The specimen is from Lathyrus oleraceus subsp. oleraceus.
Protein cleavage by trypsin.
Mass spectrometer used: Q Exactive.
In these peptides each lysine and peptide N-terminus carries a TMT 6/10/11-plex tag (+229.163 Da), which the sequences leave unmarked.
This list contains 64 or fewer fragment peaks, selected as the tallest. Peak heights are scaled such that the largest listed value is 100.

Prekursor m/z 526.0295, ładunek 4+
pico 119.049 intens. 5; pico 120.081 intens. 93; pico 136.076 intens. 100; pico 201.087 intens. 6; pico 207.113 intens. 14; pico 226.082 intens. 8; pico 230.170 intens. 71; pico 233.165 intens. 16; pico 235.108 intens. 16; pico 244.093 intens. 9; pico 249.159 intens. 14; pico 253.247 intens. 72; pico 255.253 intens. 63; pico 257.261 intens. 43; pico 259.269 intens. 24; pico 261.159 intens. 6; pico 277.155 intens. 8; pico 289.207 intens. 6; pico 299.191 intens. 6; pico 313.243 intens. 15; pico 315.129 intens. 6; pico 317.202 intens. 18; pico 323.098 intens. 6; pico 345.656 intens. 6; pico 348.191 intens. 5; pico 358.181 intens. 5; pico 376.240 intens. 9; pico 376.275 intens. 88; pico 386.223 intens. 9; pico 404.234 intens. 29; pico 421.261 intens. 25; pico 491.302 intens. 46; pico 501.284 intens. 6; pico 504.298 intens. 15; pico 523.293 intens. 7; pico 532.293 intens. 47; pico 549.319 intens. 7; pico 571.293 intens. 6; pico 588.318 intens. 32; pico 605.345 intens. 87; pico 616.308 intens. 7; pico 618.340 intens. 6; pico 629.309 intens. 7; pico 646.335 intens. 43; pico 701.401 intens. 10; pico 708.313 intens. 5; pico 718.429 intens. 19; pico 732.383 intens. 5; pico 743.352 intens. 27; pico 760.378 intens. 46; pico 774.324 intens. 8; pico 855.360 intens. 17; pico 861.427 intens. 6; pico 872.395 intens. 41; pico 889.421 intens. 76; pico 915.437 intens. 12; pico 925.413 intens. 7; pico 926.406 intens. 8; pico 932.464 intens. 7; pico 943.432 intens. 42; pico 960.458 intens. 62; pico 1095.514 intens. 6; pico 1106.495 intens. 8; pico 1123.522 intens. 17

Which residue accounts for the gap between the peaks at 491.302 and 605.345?
Gap: 114.043 | Match: asparagine (N) | Residue mass: 114.043

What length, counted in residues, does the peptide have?
It has 14 residues.

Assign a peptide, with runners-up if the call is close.
SSQNNEAYLFINDK
Certainty: 99%

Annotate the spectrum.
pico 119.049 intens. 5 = unassigned; pico 120.081 intens. 93 = imm. F; pico 136.076 intens. 100 = imm. Y; pico 201.087 intens. 6 = internal EA; pico 207.113 intens. 14 = internal AY-CO; pico 226.082 intens. 8 = internal NE-H2O; pico 230.170 intens. 71 = cleaved tag; pico 233.165 intens. 16 = internal LF-CO; pico 235.108 intens. 16 = internal AY; pico 244.093 intens. 9 = internal NE; pico 249.159 intens. 14 = internal YL-CO; pico 253.247 intens. 72 = unassigned; pico 255.253 intens. 63 = unassigned; pico 257.261 intens. 43 = unassigned; pico 259.269 intens. 24 = unassigned; pico 261.159 intens. 6 = internal LF; pico 277.155 intens. 8 = internal YL; pico 289.207 intens. 6 = a1; pico 299.191 intens. 6 = unassigned; pico 313.243 intens. 15 = unassigned; pico 315.129 intens. 6 = internal NEA; pico 317.202 intens. 18 = b1; pico 323.098 intens. 6 = unassigned; pico 345.656 intens. 6 = unassigned; pico 348.191 intens. 5 = internal AYL; pico 358.181 intens. 5 = unassigned; pico 376.240 intens. 9 = a2; pico 376.275 intens. 88 = y1; pico 386.223 intens. 9 = b2-H2O; pico 404.234 intens. 29 = b2; pico 421.261 intens. 25 = unassigned; pico 491.302 intens. 46 = y2; pico 501.284 intens. 6 = unassigned; pico 504.298 intens. 15 = a3; pico 523.293 intens. 7 = unassigned; pico 532.293 intens. 47 = b3; pico 549.319 intens. 7 = unassigned; pico 571.293 intens. 6 = unassigned; pico 588.318 intens. 32 = y3-NH3; pico 605.345 intens. 87 = y3; pico 616.308 intens. 7 = unassigned; pico 618.340 intens. 6 = a4; pico 629.309 intens. 7 = b4-NH3; pico 646.335 intens. 43 = b4; pico 701.401 intens. 10 = y4-NH3; pico 708.313 intens. 5 = unassigned; pico 718.429 intens. 19 = y4; pico 732.383 intens. 5 = a5; pico 743.352 intens. 27 = b5-NH3; pico 760.378 intens. 46 = b5; pico 774.324 intens. 8 = unassigned; pico 855.360 intens. 17 = unassigned; pico 861.427 intens. 6 = a6; pico 872.395 intens. 41 = b6-NH3; pico 889.421 intens. 76 = b6; pico 915.437 intens. 12 = unassigned; pico 925.413 intens. 7 = unassigned; pico 926.406 intens. 8 = unassigned; pico 932.464 intens. 7 = a7; pico 943.432 intens. 42 = b7-NH3; pico 960.458 intens. 62 = b7; pico 1095.514 intens. 6 = unassigned; pico 1106.495 intens. 8 = b8-NH3; pico 1123.522 intens. 17 = b8

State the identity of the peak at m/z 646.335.
That peak, m/z 646.335, is b4: the first 4 residues (SSQN), charge 1+.